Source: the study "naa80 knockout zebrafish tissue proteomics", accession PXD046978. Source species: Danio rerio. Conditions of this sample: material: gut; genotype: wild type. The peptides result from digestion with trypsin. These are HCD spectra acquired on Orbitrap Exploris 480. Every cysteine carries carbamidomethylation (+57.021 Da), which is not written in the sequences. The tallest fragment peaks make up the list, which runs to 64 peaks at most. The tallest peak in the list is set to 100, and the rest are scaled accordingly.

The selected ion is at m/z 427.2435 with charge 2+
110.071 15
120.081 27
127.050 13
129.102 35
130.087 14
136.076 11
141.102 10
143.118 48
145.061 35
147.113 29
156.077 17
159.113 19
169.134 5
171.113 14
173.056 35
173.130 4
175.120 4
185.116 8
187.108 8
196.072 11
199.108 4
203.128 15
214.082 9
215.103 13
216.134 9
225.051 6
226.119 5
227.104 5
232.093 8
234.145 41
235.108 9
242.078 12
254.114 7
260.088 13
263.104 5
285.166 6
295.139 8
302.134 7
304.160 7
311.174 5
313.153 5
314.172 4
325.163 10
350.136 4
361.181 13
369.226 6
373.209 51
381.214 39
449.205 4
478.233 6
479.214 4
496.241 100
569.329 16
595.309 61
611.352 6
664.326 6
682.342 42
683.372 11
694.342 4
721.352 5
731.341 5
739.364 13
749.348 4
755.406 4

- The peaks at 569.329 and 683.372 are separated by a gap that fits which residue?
  The difference is 114.043, which corresponds to asparagine (N), residue mass 114.043.

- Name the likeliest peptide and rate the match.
  1) GLNPVPEK [highly likely]

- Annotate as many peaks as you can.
  - y1-H2O, 129.102
- y1-NH3, 130.087
- a2, 143.118
- y1, 147.113
- b2, 171.113
- y5²⁺, 285.166
- y3, 373.209
- y5, 569.329
- y6, 683.372